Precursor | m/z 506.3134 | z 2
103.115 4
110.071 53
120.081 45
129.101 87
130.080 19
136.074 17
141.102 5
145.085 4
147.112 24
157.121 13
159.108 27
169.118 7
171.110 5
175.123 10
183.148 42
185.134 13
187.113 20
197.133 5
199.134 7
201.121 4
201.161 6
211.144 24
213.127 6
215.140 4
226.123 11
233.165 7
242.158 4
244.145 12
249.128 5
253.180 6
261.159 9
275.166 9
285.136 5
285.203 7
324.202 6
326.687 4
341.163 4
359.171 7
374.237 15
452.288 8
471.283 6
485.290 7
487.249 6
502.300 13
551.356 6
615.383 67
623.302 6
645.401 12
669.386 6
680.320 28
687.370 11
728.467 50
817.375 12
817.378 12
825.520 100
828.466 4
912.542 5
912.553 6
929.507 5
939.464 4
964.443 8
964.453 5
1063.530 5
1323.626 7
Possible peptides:
#1 VSPLLQVGAK [likely]
#2 VSPILQVGAK [unlikely]
Neutral mass: 1010.612 Da
Interpreted peaks, taking the likeliest candidate: 129.101: y(1)-18 | 147.112: y(1) | 201.121: y(2)-17 | 374.237: y(4) | 452.288: int PLLQ | 502.300: y(5) | 551.356: int PLLQV | 615.383: y(6) | 728.467: y(7) | 825.520: y(8) | 912.553: y(9)
Probably mixed in: KDDKPLFLVFHGGSGSSTK [z=4] - 487.249: b(4) | 623.302: y(7) | 680.320: y(8) | 817.378: y(9) | 964.453: y(10)

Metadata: Proteins were proteolysed with trypsin.